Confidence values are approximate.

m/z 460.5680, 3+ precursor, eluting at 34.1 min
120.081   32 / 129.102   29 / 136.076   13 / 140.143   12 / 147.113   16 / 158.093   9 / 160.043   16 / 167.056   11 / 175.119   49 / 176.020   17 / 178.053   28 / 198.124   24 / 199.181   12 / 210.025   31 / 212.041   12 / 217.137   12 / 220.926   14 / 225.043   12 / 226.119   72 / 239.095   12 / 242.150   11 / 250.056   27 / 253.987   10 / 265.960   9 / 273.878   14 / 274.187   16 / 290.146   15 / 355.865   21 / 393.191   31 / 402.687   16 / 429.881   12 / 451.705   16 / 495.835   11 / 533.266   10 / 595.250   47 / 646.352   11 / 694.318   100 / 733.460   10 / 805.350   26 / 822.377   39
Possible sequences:
1) MAVMAMVIKDDR	0.90
Modifications: none; Calculated monoisotopic mass: 1378.6771 Da; Precursor mass error: +3.7 ppm; Share of listed intensity explained: 11%; Cleavages seen: 4 of 11; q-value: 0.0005; Source protein: 5'-deoxynucleotidase HDDC2 (HDDC2, Q7Z4H3); Position in protein: 53-64
Ions assigned: 158.09 -> y1-NH3; 175.12 -> y1; 290.15 -> y2; 533.27 -> y4; 646.35 -> y5

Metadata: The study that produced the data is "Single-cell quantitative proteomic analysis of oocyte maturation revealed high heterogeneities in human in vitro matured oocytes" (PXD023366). organism=Homo sapiens. Recorded for this sample: material: oocyte (single cell); time: metaphase II; treatment: in vitro maturation. The peptides result from digestion with trypsin. For these measurements the instrument was Q Exactive HF and fragmentation was done by HCD.